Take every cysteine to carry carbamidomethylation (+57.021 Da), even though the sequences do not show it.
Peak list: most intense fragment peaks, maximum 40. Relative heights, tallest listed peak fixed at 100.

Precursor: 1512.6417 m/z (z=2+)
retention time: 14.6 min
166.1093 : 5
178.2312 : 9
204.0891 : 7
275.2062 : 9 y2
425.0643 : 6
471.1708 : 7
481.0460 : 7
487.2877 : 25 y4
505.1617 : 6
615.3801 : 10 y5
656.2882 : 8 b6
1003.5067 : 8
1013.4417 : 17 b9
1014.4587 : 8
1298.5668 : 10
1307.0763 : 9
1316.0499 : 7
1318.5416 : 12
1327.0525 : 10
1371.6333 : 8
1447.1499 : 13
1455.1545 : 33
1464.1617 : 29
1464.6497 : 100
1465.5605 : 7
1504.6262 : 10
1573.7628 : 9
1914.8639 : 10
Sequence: EGKPEDEVEPEDEEKS[Phospho]DEEEKPDKK
Match confidence: tentative, 60%
Could also be: something else (tentative, 40%)
Precursor neutral mass: 3023.269 Da

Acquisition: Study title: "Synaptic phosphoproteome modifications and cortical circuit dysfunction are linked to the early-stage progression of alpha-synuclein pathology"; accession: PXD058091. Sample species: Mus musculus. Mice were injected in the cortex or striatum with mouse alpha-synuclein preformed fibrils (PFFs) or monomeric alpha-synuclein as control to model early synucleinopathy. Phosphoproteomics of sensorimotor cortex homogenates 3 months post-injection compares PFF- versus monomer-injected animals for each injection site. Recorded for this sample: strain: C57; material: sensorimotor cortex homogenate; treatment: alpha-synuclein preformed fibrils; time: 3 months post-injection; extract: phosphopeptide enrichment (PolyMAC). Digestion protease: trypsin. MS2 spectra: HCD, acquired on Orbitrap Fusion Lumos.